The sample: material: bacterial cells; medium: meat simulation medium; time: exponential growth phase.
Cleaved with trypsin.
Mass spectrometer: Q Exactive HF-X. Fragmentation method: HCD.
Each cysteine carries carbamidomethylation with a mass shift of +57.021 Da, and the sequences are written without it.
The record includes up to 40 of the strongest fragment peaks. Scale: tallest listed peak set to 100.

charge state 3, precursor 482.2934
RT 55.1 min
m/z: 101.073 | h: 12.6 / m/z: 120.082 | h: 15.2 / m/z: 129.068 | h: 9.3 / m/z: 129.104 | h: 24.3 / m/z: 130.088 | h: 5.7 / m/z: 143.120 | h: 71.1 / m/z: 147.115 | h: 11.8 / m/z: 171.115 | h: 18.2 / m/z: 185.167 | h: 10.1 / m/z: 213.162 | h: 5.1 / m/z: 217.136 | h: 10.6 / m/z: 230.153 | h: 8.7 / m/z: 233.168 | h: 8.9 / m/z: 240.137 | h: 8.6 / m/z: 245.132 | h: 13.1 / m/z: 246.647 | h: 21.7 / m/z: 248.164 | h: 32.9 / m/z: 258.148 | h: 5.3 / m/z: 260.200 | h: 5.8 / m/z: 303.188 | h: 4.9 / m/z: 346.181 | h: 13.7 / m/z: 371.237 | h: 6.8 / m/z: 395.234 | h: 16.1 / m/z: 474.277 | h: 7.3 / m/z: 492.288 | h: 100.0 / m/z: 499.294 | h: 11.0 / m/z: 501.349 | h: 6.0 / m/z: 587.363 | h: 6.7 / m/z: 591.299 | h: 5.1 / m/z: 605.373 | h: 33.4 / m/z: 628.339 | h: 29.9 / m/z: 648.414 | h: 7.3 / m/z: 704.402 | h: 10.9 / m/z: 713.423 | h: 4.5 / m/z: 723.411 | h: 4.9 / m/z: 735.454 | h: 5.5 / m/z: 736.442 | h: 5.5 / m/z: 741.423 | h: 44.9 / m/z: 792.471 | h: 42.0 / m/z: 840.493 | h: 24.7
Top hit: GAEKIELVLPFTK (prob. 99%)
Elemental formula: C68H113N15O19; Cleavages seen: 9 of 12; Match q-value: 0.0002; Protein match: D-alanine aminotransferase (dat, A0AAW9K5R7); Protein positions: 54-66; Observed mass: 1443.858 Da
Assigned peaks:
m/z: 101.073 | h: 12.6 | id: a2 / m/z: 120.082 | h: 15.2 | id: imm. F / m/z: 129.068 | h: 9.3 | id: b2 / m/z: 129.104 | h: 24.3 | id: y1-H2O / m/z: 130.088 | h: 5.7 | id: y1-NH3 / m/z: 143.120 | h: 71.1 | id: n/a / m/z: 147.115 | h: 11.8 | id: y1 / m/z: 171.115 | h: 18.2 | id: n/a / m/z: 185.167 | h: 10.1 | id: int LV-CO / m/z: 213.162 | h: 5.1 | id: int LV / m/z: 217.136 | h: 10.6 | id: int PF-CO / m/z: 230.153 | h: 8.7 | id: y2-H2O / m/z: 233.168 | h: 8.9 | id: n/a / m/z: 240.137 | h: 8.6 | id: int EK-H2O / m/z: 245.132 | h: 13.1 | id: int PF / m/z: 246.647 | h: 21.7 | id: y4^2 / m/z: 248.164 | h: 32.9 | id: y2 / m/z: 258.148 | h: 5.3 | id: int EK / m/z: 260.200 | h: 5.8 | id: n/a / m/z: 303.188 | h: 4.9 | id: y5^2 / m/z: 346.181 | h: 13.7 | id: int PFT / m/z: 371.237 | h: 6.8 | id: n/a / m/z: 395.234 | h: 16.1 | id: y3 / m/z: 474.277 | h: 7.3 | id: y4-H2O / m/z: 492.288 | h: 100.0 | id: y4 / m/z: 499.294 | h: 11.0 | id: b5 / m/z: 501.349 | h: 6.0 | id: n/a / m/z: 587.363 | h: 6.7 | id: y5-H2O / m/z: 591.299 | h: 5.1 | id: n/a / m/z: 605.373 | h: 33.4 | id: y5 / m/z: 628.339 | h: 29.9 | id: b6 / m/z: 648.414 | h: 7.3 | id: n/a / m/z: 704.402 | h: 10.9 | id: n/a / m/z: 713.423 | h: 4.5 | id: a7 / m/z: 723.411 | h: 4.9 | id: b7-H2O / m/z: 735.454 | h: 5.5 | id: n/a / m/z: 736.442 | h: 5.5 | id: n/a / m/z: 741.423 | h: 44.9 | id: b7 / m/z: 792.471 | h: 42.0 | id: n/a / m/z: 840.493 | h: 24.7 | id: b8